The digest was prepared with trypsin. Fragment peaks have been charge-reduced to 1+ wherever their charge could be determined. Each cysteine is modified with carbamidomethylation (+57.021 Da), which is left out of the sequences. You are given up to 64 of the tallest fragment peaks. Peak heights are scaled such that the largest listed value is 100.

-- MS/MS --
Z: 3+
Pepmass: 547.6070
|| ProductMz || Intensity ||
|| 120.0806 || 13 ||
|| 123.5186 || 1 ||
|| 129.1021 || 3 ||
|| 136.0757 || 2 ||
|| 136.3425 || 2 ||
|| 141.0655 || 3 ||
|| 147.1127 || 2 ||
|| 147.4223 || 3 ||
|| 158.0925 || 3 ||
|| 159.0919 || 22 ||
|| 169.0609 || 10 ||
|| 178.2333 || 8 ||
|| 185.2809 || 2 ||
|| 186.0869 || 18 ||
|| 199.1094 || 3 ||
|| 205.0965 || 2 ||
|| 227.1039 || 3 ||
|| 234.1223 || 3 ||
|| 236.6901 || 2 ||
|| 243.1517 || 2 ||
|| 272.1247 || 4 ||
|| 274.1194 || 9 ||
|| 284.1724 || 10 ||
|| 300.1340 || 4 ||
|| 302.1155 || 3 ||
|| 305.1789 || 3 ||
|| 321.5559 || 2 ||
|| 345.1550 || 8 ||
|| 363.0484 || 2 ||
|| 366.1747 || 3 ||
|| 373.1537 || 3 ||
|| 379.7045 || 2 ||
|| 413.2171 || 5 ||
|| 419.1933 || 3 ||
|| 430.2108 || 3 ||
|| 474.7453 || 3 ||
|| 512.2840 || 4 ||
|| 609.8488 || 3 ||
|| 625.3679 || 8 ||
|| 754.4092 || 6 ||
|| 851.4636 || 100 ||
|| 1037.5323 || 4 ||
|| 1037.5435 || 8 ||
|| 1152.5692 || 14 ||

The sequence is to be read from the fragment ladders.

The precursor ion at m/z 547.6070 carries charge 3+, so its neutral mass is 1639.799 Da.

Stepping through the y ions from the C-terminus, beginning from water plus a proton (19.018):
y1 147.1127: +128.0949 = K
y2 284.1724: +137.0597 = H
y3 413.2171: +129.0447 = E
y4 512.2840: +99.0669 = V
y5 625.3679: +113.0839 = L/I
y6 754.4092: +129.0413 = E
y7 851.4636: +97.0544 = P
y8 1037.5435: +186.0799 = W
y9 1152.5692: +115.0257 = D
From the end of the y ladder to the whole peptide (MH+): 488.24 = unidentified residues

Reading, N- to C-terminus: <gap 488.24>DWPELVEHK (unresolved stretches are given as masses). Mass does not tell L from I, so L stands for either.

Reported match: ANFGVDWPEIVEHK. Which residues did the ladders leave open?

ANFGV weighs 488.238, for the gap of 488.24.
Peptide mass: 1639.799 Da (calculated).

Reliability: 99%
Marked peaks: 120.08 imm F, 129.10 y1-H2O, 147.11 y1, 158.09 a2, 159.09 imm W, 169.06 b2-NH3, 186.09 b2, 199.11 int(PE-CO), 205.10 int(FG), 227.10 int(PE), 272.12 int(GVD), 274.12 int(DW-CO), 284.17 y2, 302.12 int(DW), 366.17 int(VEH), 373.15 b4-NH3, 413.22 y3, 419.19 int(FGVD), 512.28 y4, 625.37 y5, 754.41 y6, 851.46 y7, 1037.54 y8, 1152.57 y9